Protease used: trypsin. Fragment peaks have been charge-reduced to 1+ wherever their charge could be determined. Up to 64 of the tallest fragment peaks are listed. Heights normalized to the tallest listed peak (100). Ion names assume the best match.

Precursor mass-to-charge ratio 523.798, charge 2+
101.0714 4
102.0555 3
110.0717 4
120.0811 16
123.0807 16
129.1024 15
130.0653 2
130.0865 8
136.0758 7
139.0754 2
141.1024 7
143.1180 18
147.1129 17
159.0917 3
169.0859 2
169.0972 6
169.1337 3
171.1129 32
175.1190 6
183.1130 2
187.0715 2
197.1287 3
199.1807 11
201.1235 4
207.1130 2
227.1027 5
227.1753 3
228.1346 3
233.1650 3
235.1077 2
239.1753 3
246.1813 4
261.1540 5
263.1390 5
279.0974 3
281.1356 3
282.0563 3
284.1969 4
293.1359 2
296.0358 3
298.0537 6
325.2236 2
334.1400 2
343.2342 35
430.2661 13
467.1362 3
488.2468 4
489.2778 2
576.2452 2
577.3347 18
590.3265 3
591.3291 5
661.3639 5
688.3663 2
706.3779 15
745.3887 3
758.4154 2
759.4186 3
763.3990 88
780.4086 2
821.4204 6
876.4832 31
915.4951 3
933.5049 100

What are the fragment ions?
933.5049  y9
763.3990  y7
343.2342  y3
171.1129  b2
876.4832  y8
143.1180  a2
577.3347  y5
147.1129  y1
120.0811  imm. F
706.3779  y6
129.1024  y1-H2O
430.2661  y4
130.0865  y1-NH3
284.1969  b3
246.1813  y2
745.3887  y7-H2O
197.1287  internal-PV
102.0555  imm. E
228.1346  internal-GLG
915.4951  y9-H2O
169.1337  internal-PV-CO
325.2236  y3-H2O
235.1077  internal-FS
207.1130  internal-FS-CO
688.3663  y6-H2O
187.0715  internal-GE
334.1400  internal-GEF

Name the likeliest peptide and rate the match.
IGLGEFSPVK 0.99

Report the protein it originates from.
Clustered mitochondria protein homolog isoform X1 (LOC104234895, A0A1U7X404, Nicotiana sylvestris), residues 1284 to 1293 (other genes whose proteins hold it: 2).